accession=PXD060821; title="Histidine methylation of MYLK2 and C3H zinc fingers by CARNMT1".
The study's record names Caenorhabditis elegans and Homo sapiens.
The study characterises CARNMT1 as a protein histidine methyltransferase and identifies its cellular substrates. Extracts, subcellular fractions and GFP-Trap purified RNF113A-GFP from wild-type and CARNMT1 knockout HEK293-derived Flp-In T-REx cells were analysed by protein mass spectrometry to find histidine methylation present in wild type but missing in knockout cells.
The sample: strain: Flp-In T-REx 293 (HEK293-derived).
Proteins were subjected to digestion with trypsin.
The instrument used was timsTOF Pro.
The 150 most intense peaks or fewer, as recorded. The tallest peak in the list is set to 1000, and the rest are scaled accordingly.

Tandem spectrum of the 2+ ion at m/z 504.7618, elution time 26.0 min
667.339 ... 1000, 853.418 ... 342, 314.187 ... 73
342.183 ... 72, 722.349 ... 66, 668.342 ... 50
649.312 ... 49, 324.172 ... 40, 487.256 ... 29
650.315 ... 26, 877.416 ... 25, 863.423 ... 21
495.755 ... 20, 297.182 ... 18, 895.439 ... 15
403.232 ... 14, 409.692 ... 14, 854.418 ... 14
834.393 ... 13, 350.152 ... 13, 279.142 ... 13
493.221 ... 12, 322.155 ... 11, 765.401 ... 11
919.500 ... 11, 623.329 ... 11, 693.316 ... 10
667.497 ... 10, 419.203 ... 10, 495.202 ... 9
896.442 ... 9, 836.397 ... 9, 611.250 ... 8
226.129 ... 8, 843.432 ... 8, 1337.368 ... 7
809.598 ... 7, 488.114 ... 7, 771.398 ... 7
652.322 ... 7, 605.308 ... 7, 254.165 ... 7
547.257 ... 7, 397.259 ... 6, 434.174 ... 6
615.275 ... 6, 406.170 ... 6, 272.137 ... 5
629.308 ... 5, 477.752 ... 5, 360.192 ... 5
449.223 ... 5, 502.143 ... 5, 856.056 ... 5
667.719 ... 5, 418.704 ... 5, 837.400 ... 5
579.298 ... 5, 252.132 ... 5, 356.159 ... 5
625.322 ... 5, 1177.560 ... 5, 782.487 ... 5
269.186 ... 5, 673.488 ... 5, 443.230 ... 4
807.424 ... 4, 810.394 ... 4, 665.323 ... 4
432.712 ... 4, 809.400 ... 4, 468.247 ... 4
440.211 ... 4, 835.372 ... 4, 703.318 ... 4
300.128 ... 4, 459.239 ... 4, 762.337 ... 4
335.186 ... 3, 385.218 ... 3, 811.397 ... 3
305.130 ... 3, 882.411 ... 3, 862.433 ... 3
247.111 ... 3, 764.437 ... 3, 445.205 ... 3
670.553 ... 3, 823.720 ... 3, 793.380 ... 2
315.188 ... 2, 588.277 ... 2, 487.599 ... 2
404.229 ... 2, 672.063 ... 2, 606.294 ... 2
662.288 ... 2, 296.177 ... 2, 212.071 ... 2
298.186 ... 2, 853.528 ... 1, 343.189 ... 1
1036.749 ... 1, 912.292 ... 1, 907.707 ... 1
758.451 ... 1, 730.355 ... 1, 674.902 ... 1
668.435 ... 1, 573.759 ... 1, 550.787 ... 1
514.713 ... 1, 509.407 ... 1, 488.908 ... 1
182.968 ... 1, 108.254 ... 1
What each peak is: 403.232 -> y3, 667.339 -> y5, 853.418 -> y6, 342.183 -> b2, 606.294 -> b4, 834.393 -> b6, 272.137 -> y2-H2O, 385.218 -> y3-H2O, 487.256 -> y4-NH3, 836.397 -> y6-NH3, 418.704 -> y6-NH3(2+), 324.172 -> b2-H2O, 588.277 -> b4-H2O, 314.187 -> a2, 495.755 -> precursor-H2O(2+), 322.155 -> int(WY-CO), 350.152 -> int(WY), 315.188 -> a2 M+1, 343.189 -> b2 M+1, 668.342 -> y5 M+1, 837.400 -> y6-NH3 M+1, 854.418 -> y6 M+1
Suggested sequence: [Acetyl]-LWYTLDR
Confidence: very likely, 85%
Could also be: none of these [long shot, 15%]
Chemical formula: C48H69N11O13 | Calculated monoisotopic mass: 1007.5076 Da | Mass error: +1.4 ppm | Bonds covered: 4 of 6 | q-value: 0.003 | Measured neutral mass: 1007.509 Da | Residues the ladder does not order: Y3-T4, L5-D6